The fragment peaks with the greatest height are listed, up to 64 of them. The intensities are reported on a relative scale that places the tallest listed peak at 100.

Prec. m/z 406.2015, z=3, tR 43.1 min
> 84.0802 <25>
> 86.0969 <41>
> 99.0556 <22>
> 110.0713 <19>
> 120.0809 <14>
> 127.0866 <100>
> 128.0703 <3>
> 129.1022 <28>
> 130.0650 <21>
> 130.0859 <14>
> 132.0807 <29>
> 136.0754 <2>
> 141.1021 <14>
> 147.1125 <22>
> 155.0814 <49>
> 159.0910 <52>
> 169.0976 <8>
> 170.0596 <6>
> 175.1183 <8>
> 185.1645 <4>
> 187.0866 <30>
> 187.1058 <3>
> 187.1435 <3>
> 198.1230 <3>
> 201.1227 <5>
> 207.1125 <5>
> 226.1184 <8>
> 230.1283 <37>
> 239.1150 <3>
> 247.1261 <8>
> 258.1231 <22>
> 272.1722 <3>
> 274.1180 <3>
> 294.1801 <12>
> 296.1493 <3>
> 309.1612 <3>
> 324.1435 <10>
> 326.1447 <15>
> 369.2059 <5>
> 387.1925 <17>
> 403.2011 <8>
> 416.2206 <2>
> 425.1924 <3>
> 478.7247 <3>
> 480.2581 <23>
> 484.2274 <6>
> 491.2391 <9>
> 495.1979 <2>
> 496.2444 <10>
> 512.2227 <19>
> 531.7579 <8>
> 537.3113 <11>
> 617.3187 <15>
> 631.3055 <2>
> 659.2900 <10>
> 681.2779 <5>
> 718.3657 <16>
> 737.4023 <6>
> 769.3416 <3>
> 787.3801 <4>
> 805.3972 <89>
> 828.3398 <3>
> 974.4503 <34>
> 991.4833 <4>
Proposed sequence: GPAWSTHWFK, probability 0.99
Molecular formula: C60H77N15O13 | Error: +0.1 ppm | Matched intensity: 73% | Bonds covered: 9 of 9 | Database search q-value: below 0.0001 | Protein: Alpha-mannosidase (SMACR_00353, A0A8S8ZHH8) | Taxon: Sordaria macrospora | Measured neutral mass: 1215.583 Da | Specificity: one end was not made by the enzyme | Order not fixed by the main ion series: none
Peak labels: y1 (147.1125) | y2 (294.1801) | y3 (480.2581) | y4 (617.3187) | y4^2+ (309.1612) | y5 (718.3657) | y6 (805.3972) | y6^2+ (403.2011) | y7 (991.4833) | y7^2+ (496.2444) | y8^2+ (531.7579) | y9^3+ (387.1925) | b2 (155.0814) | b3 (226.1184) | y1-H2O (129.1022) | y1-NH3 (130.0859) | y6-H2O (787.3801) | y7-NH3 (974.4503) | a2 (127.0866) | a3 (198.1230) | internal PA-CO (141.1021) | internal PA (169.0976) | internal AW-CO (230.1283) | internal TH (239.1150) | internal AW (258.1231) | internal WS (274.1180) | internal HW-CO (296.1493) | internal HW (324.1435) | internal STH (326.1447) | internal THW (425.1924) | internal WSTH (512.2227) | immonium K-NH3 (84.0802) | immonium H (110.0713) | immonium F (120.0809) | immonium W (159.0910)

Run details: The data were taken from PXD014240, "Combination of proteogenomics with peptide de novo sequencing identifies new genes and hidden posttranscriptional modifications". Sampled organism(s): Sordaria macrospora. Proteolysis was carried out with trypsin.